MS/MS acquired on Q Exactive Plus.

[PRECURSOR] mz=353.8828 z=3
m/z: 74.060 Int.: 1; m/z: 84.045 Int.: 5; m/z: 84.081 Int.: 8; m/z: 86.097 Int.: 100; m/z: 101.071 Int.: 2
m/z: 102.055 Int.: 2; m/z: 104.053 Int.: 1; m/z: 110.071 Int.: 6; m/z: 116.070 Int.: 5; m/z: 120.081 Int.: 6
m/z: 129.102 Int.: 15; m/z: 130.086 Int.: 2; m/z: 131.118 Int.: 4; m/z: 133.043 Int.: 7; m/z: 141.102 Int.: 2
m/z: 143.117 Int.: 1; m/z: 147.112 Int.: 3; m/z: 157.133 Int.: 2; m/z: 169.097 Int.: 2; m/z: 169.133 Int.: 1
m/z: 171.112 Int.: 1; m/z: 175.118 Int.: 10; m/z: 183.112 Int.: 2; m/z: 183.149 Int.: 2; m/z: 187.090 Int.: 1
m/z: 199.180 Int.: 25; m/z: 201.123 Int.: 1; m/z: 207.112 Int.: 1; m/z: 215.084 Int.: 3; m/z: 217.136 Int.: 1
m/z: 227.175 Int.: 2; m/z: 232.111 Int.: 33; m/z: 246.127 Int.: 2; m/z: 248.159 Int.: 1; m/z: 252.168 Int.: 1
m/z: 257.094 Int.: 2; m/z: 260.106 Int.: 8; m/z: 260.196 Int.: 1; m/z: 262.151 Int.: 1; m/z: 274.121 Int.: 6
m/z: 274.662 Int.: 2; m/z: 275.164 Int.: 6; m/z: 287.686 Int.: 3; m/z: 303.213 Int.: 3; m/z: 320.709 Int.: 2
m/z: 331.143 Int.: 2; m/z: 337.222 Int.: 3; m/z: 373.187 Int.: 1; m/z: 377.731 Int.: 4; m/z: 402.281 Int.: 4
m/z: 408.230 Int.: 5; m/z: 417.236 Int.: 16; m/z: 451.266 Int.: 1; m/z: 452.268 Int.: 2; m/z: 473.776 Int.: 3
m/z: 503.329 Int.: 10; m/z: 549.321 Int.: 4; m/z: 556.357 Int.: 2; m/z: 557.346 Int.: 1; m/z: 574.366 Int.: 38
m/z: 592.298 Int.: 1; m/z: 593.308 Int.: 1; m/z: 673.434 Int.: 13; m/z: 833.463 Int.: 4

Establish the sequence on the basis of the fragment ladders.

The precursor is at m/z 353.8828, its charge is 3+, and its neutral mass is 1058.627 Da.

From a start of water plus a proton (19.018), the y ions read from the C-terminal end:
y1 175.118: +156.100 = R
y2 303.213: +128.095 = K
y3 402.281: +99.068 = V
y4 503.329: +101.048 = T
y5 574.366: +71.037 = A
y6 673.434: +99.068 = V
y7 833.463: +160.029 = C(+57.02)
The gap from the last y ion to the whole peptide (MH+) is 226.17, which corresponds to a gap consistent with L/I + L/I

Combined: [226.17 Da]C(cam)VATVKR. These steps give only the mass of each gap.

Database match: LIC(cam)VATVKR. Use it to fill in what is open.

- LI: calculated 226.168, observed 226.17
Its calculated mass is 1058.627 Da, and the precursor gives 1058.627.

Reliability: very strong
Marked peaks: 86.097 is immonium L/I | 574.366 is y5 | 232.111 is internal C(cam)V-28 | 199.180 is a2 | 417.236 is y7^2 | 673.434 is y6 | 175.118 is y1 | 503.329 is y4 | 84.081 is immonium K-17 | 260.106 is internal C(cam)V | 133.043 is immonium C(cam) | 274.121 is internal IC(cam) | 408.230 is y7-18^2 | 833.463 is y7 | 402.281 is y3 | 287.686 is y5^2 | 303.213 is y2 | 337.222 is y6^2 | 473.776 is y8^2 | 227.175 is b2 | 556.357 is y5-18 | 331.143 is internal C(cam)VA | 246.127 is internal IC(cam)-28 | 183.112 is internal TV-18 | 74.060 is immonium T | 373.187 is internal IC(cam)V | 252.168 is y4^2 | 171.112 is internal VA | 143.117 is internal VA-28 | 201.123 is internal TV